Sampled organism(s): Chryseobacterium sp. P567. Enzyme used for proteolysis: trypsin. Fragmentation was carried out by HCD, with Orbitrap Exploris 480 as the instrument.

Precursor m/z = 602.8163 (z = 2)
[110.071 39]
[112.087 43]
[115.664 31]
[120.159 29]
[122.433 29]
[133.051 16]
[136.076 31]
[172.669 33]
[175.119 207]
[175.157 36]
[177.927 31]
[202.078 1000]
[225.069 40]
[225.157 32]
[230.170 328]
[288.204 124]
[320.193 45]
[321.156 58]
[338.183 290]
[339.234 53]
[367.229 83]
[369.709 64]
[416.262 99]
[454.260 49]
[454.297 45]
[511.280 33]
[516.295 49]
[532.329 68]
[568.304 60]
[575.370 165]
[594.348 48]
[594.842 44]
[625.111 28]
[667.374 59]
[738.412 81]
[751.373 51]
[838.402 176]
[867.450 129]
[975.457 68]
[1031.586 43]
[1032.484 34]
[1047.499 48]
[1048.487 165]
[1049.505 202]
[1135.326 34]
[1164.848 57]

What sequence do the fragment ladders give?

Precursor m/z = 602.8163, charge = 2+, neutral mass = 1203.618 Da.

The y-ion series, read from the C-terminus, with a start of 19.018 (water plus a proton):
y1 175.119: +156.101 = R
y2 338.183: +163.064 = Y
y(n) 751.373: +413.190 = residues left unassigned
y(n) 838.402: +87.029 = S
Between the last y ion and the whole peptide (MH+): 366.22 = H with the terminal +229.16

Starting from a proton (1.007), the b series reads from the N-terminus:
b1 367.229: +366.222 = H with the terminal +229.16
b2 454.260: +87.031 = S
b3 511.280: +57.020 = G
b4 568.304: +57.024 = G
b5 667.374: +99.070 = V
b6 738.412: +71.038 = A
b7 867.450: +129.038 = E
From the final b ion to the whole peptide (MH+ minus water): 319.16 = possibly R + Y (order not shown)

It matches [+229.1629]-HSGGVAEYR, which is 1203.620 Da by calculation.

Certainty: secure
What each peak is: 175.119 y1, 338.183 y2, 751.373 y7, 838.402 y8, 367.229 b1, 454.260 b2, 511.280 b3, 568.304 b4, 667.374 b5, 738.412 b6, 369.709 b6^2, 867.450 b7, 321.156 y2-17, 339.234 a1, 110.071 H immonium, 112.087 R-17 immonium, 136.076 Y immonium, 230.170 tag ion